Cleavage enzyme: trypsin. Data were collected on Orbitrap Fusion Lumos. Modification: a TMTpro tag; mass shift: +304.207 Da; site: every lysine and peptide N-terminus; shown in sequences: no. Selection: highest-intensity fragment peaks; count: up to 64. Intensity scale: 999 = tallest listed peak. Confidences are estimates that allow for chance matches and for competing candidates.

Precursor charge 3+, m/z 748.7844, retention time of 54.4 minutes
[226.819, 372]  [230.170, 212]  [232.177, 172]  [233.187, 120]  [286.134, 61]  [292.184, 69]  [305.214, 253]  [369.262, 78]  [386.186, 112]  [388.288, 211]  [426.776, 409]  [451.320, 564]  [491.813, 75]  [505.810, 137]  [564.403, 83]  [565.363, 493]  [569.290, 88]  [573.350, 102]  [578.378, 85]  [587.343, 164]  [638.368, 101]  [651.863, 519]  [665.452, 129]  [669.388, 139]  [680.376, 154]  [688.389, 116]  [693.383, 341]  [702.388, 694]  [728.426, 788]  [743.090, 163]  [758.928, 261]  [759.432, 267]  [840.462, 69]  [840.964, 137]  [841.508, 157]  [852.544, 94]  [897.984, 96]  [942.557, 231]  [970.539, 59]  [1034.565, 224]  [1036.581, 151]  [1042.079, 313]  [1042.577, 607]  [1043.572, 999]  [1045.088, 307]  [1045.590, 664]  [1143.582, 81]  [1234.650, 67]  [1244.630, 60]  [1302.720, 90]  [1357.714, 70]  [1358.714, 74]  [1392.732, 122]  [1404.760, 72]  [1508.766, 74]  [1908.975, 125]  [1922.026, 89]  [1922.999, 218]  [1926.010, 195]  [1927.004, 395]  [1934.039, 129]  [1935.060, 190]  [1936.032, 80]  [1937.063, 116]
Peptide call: KQATQGDELTIK 90%
Modifications: only the fixed ones | Calculated monoisotopic mass: 2243.3307 Da | Error: +0.3 ppm | Intensity explained: 9% | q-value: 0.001 | Residues whose order the peaks leave open: Q2-D7, E8-L9
Assignments: tag ion = 305.214; b1²⁺ = 369.262; y1 = 451.320; y2 = 564.403; y3 = 665.452; b7²⁺ = 669.388
Probably co-isolated: KDGTYETIYNK, charge 3, m/z 748.76; its peaks: y2 = 565.363; y3 = 728.426; y4 = 841.508; b2 = 852.544; y5 = 942.557; b6 = 1302.720; y9 = 1392.732